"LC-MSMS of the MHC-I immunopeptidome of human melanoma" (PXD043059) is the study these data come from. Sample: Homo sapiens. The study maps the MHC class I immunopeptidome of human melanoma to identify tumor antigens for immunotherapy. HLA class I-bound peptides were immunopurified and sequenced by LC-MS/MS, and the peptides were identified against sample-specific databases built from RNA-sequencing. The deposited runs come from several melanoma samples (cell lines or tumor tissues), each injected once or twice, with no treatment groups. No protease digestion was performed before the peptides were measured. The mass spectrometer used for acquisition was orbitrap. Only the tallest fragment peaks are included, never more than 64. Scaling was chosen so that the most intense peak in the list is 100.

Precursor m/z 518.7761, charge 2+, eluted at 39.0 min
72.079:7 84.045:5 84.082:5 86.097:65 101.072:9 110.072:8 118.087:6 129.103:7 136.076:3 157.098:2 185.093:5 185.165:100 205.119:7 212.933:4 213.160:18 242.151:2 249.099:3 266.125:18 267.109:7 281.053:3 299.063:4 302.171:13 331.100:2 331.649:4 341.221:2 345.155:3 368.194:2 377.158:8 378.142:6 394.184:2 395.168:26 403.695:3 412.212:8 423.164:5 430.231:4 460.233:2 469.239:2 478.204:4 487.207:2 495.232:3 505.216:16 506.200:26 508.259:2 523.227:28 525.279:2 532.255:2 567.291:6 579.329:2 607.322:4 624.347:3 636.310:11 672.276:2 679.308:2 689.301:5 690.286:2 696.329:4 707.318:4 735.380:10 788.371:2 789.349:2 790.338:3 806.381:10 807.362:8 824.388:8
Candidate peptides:
1. VIQEHQPSV	very strong, 99%
Mass error: +2.6 ppm
Intensity explained: 72%
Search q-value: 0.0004
Precursor neutral mass: 1035.538 Da
Order not fixed by the main ion series: none
Assignments:
y1 118.087
y2 205.119
y3 302.171
y4 430.231
y5 567.291
y6 696.329
y7 824.388
y8++ 469.239
b2 213.160
b3 341.221
b5 607.322
b6 735.380
b6++ 368.194
b8++ 460.233
y6-NH3 679.308
y7-H2O 806.381
y7-NH3 807.362
y7-H2O++ 403.695
a2 185.165
a5 579.329
internal PS-CO 157.098
internal PS 185.093
internal IQ 242.151
internal EH-H2O 249.099
internal HQ 266.125
internal EH 267.109
internal QEH-H2O 377.158
internal QEH 395.168
internal QEHQ 523.227
immonium E-H2O 84.045
immonium L/I 86.097
immonium Q 101.072
immonium H 110.072